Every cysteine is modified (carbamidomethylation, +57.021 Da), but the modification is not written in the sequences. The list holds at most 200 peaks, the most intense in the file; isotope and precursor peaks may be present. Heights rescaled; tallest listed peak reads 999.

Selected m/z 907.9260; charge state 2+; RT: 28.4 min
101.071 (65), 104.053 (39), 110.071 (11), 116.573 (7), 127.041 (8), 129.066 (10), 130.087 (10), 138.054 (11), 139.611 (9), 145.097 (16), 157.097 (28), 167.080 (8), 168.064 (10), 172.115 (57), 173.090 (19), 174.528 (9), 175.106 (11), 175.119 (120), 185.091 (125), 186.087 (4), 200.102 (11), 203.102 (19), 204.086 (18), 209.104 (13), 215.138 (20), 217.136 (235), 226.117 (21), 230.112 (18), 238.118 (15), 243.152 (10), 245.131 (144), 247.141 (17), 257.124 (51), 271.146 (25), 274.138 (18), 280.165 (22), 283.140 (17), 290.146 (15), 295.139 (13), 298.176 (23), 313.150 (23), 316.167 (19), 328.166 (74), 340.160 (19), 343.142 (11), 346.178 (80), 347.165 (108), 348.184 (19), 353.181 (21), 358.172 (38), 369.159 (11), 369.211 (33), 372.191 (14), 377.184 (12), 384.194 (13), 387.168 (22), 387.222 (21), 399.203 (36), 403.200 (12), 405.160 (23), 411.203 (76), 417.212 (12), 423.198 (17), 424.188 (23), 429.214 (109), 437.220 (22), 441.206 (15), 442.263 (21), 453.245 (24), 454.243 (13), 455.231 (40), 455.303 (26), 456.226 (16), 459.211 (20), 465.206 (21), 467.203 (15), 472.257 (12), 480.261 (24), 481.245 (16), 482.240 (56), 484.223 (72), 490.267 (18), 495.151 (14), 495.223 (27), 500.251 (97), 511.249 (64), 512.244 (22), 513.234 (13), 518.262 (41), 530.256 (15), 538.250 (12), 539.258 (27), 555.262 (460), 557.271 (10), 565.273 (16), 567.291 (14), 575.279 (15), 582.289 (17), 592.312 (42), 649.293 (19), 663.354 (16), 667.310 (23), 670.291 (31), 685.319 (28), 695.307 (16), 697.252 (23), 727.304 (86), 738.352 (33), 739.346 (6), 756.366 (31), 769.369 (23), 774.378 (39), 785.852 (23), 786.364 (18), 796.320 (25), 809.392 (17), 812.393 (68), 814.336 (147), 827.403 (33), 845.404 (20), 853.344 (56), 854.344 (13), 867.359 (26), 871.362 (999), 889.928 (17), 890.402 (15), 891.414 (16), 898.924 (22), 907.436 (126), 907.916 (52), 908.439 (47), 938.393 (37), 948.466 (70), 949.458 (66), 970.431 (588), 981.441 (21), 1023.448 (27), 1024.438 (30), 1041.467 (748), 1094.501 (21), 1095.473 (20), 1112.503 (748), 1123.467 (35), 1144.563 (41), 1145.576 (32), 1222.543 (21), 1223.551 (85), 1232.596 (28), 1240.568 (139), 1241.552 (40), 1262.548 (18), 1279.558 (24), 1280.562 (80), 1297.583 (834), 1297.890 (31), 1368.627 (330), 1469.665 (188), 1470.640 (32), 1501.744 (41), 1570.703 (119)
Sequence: MLTTAGQAAVGSGDAHGDR
Match confidence: 0.99
Other contenders: -
Elemental formula: C72H119N25O28S; Calculated mass: 1813.8377 Da; Mass error: -0.1 ppm; Explained intensity: 77%; Cleavages seen: 17 of 18; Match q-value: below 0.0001; Organism: Mus musculus
Fragment annotation: 175.119 y1, 290.146 y2, 347.165 y3, 484.223 y4, 555.262 y5, 670.291 y6, 727.304 y7, 814.336 y8, 871.362 y9, 970.431 y10, 1041.467 y11, 1112.503 y12, 1240.568 y13, 1297.583 y14, 649.293 y14++, 1368.627 y15, 1469.665 y16, 1570.703 y17, 785.852 y17++, 245.131 b2, 346.178 b3, 518.262 b5, 575.279 b6, 774.378 b8, 845.404 b9, 467.203 y4-NH3, 796.320 y8-H2O, 853.344 y9-H2O, 1023.448 y11-H2O, 1024.438 y11-NH3, 1094.501 y12-H2O, 1095.473 y12-NH3, 1222.543 y13-H2O, 1223.551 y13-NH3, 1279.558 y14-H2O, 1280.562 y14-NH3, 328.166 b3-H2O, 429.214 b4-H2O, 500.251 b5-H2O, 557.271 b6-H2O, 756.366 b8-H2O, 827.403 b9-H2O, 217.136 a2, 490.267 a5, 898.924 parent-H2O++, 907.916 parent++, 129.066 internal AG, 145.097 internal TA-CO, 157.097 internal VG, 173.090 internal TA, 175.106 internal TT-CO, 185.091 internal TT-H2O, 186.087 internal GQ, 200.102 internal QA, 203.102 internal TT, 209.104 internal AH, 215.138 internal LT, 230.112 internal TAG, 257.124 internal AGQ, 274.138 internal TTA, 358.172 internal TAGQ, 387.222 internal LTTA, 101.071 immonium Q, 104.053 immonium M, 110.071 immonium H, 854.344 y9-H2O M+1

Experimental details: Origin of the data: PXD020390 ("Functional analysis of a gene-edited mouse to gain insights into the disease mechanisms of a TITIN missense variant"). Source organism: Mus musculus. The sample: material: heart. The proteins had been digested by trypsin. Recorded on Q Exactive.